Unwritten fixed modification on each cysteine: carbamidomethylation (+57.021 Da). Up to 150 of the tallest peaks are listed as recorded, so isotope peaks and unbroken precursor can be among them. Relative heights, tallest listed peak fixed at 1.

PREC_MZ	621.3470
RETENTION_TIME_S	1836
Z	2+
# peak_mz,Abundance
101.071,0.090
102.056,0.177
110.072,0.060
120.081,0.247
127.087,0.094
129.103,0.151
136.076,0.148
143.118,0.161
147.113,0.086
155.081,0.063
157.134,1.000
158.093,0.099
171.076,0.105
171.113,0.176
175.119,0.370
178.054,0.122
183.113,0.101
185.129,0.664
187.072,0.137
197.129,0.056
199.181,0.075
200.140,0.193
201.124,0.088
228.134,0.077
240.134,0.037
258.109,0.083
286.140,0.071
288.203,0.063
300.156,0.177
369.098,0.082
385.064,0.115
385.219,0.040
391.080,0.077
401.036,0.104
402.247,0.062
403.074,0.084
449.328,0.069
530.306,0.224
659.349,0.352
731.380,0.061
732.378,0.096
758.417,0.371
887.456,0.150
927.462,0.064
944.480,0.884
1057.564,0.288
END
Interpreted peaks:
- y(1) +R, 175.119
- y(2) +L, 288.203
- y(3) +N, 402.247
- y(4) +Q, 530.306
- y(5) +E, 659.349
- y(6) +V, 758.417
- y(7) +E, 887.456
- y(8) +G, 944.480
- y(9) +L, 1057.564
- b(2) +AL, 185.129
- y(1)-NH3, 158.093
- y(3)-NH3, 385.219
- y(8)-NH3, 927.462
- a(2), 157.134
- internal LG-CO, 143.118
- internal LG, 171.113
- internal GE, 187.072
- internal NL-CO, 200.140
- internal NL, 228.134
- internal EQ, 258.109
- internal GEV, 286.140
- internal LGE, 300.156
- immonium Q, 101.071
- immonium E, 102.056
Top candidate: ALLGEVEQNLR (high)
Modified residues: none
Chemical formula: C53H92N16O18
Monoisotopic mass: 1240.6776 Da
Precursor error: +1.5 ppm
Explained intensity: 74%
Backbone bonds with an ion: 9 of 10
Protein match: Periplakin (PPL, F7DK11)
Residues: 667-677
Taxon: Equus caballus
Precursor neutral mass: 1240.679 Da

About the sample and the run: Sample from Equus caballus. Recorded for this sample: material: superficial digital flexor tendon interfascicular matrix. Protease: trypsin. Acquisition was done on Q Exactive.